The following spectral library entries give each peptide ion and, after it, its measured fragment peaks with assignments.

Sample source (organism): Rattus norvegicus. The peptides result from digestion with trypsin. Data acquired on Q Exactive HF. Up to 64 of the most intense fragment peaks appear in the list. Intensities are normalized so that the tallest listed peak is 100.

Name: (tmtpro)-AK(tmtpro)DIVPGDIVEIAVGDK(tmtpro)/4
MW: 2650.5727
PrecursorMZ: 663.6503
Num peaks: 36
143.118 2
185.128 1 int IA
215.139 1
229.118 3 int DI
230.170 2
270.109 12 int PGD
305.214 2 tag ion
355.198 4
383.193 5 int PGDI
388.288 1
451.320 11 y1
482.261 2 int PGDIV
566.346 10 y2
605.358 1 y3-H2O
611.303 5 int PGDIVE
622.366 2
623.368 39 y3
722.437 17 y4
793.473 9 y5
906.558 2 y6
923.580 8 b3
975.595 1
1036.665 15 b4
1107.738 3 a5
1135.732 100 b5
1249.714 2
1289.808 2 b7
1404.834 95 b8
1489.923 3 a9
1517.918 76 b9
1588.990 1 a10
1589.910 2
1616.986 26 b10
1718.033 3 a11
1746.028 51 b11
1859.113 2 b12
Reliability: high